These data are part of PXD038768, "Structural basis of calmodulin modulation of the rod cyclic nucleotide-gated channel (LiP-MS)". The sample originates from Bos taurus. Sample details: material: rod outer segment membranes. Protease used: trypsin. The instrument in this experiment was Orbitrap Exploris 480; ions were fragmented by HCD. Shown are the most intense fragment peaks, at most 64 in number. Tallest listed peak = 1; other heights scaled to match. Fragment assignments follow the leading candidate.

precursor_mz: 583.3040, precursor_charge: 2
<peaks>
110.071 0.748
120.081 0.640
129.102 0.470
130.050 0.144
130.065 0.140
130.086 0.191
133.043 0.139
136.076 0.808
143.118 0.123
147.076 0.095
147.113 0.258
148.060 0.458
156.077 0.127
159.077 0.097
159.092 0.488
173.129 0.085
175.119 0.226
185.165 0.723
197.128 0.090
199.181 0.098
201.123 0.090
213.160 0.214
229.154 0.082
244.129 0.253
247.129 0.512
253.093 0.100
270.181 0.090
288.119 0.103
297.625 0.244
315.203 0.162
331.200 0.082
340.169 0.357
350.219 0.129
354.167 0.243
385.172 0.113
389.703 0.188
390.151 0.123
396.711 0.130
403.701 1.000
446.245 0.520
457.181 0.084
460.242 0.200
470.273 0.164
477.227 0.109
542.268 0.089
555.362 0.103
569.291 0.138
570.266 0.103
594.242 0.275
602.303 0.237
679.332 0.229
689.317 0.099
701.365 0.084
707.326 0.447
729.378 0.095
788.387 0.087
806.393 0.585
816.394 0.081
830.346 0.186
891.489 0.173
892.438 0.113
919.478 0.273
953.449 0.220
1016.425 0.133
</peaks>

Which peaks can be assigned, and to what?
- 110.071: H immonium
- 120.081: F immonium
- 130.050: y1-H2O
- 148.060: y1
- 185.165: a2
- 213.160: b2
- 247.129: y2
- 253.093: internal-HD
- 270.181: internal-GIV
- 350.219: b3
- 390.151: internal-HDH
- 403.701: b7^2
- 457.181: internal-DHFG
- 460.242: b8^2
- 477.227: y8^2
- 602.303: b5
- 701.365: y6
- 788.387: b7-H2O
- 806.393: b7
- 816.394: y7
- 891.489: a8
- 919.478: b8
- 953.449: y8

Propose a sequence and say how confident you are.
VIHDHFGIVE, probability 99%

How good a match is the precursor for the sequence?
Error +0.6 ppm vs. calculated m/z 583.3037.